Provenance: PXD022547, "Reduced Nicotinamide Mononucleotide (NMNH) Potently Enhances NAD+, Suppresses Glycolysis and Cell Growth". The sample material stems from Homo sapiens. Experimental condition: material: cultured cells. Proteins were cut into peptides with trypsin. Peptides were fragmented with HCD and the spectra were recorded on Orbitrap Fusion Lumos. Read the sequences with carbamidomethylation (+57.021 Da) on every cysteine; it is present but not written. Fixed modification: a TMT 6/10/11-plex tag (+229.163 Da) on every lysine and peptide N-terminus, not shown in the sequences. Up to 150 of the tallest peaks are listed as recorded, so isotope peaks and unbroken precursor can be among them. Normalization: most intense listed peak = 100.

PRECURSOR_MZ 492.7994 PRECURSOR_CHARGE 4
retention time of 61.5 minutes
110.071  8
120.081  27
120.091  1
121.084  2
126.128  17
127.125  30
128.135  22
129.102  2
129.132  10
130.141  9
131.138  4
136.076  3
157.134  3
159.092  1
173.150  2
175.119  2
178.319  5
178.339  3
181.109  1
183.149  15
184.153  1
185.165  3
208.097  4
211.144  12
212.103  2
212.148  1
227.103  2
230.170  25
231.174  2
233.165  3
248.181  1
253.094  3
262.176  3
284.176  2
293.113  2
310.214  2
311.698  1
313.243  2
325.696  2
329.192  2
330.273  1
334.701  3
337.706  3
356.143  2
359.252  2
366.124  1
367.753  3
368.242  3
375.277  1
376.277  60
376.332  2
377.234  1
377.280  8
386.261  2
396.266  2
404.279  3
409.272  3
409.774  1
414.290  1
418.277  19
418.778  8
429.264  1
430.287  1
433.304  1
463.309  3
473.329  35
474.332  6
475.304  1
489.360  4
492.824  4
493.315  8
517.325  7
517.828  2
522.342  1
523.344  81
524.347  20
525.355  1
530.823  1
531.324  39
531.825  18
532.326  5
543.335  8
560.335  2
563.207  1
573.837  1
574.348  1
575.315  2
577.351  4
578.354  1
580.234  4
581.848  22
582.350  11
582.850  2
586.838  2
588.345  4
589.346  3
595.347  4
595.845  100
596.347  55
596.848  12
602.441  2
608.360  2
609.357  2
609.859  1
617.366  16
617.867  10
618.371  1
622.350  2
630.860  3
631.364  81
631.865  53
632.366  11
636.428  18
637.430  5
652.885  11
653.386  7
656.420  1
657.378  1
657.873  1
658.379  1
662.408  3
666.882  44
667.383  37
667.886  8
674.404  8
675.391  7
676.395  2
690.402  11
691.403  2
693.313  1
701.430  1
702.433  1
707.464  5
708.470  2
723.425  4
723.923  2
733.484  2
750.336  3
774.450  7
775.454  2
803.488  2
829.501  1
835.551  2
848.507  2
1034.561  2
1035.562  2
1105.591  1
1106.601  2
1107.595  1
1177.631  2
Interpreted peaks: y1 = 376.277 | y2 = 523.344 | y2++ = 262.176 | y3 = 636.428 | y4 = 707.464 | b2++ = 367.753 | b3 = 835.551 | b3++ = 418.277 | b5++ = 531.324 | b6++ = 595.845 | b7++ = 631.364 | b8++ = 666.882 | b9++ = 723.425 | y1-NH3 = 359.252 | b3-H2O++ = 409.272 | b6-H2O++ = 586.838 | b8-H2O++ = 657.873 | int PE = 227.103 | int PEE = 356.143 | imm F = 120.081 | intact tag = 230.170 | reporter = 126.128 | reporter = 127.125 | reporter = 128.135 | reporter = 129.132 | reporter = 130.141 | reporter = 131.138 | imm F M+1 = 121.084 | intact tag M+1 = 231.174 | y1 M+1 = 377.280 | b3-H2O++ M+1 = 409.774 | b3++ M+1 = 418.778 | y2 M+1 = 524.347 | y2 M+2 = 525.355 | b5++ M+1 = 531.825 | b5++ M+2 = 532.326 | b6++ M+1 = 596.347 | b6++ M+2 = 596.848 | b7++ M+1 = 631.865 | b7++ M+2 = 632.366 | y3 M+1 = 637.430 | b8-H2O++ M+1 = 658.379 | b8++ M+1 = 667.383 | b8++ M+2 = 667.886 | y4 M+1 = 708.470 | b9++ M+1 = 723.923
Sequence: FKTPEEAALFK
Match confidence: very high, 99%
Formula: C85[13C]12H153N16[15N]3O23
Calculated mass: 1967.1700 Da
Explained intensity: 69%
Backbone bonds with an ion: 8 of 10
Protein match: E3 SUMO-protein ligase RanBP2 (RANBP2, P49792)
Observed mass: 1967.168 Da
Residues whose order the peaks leave open: F1-K2, P4-E5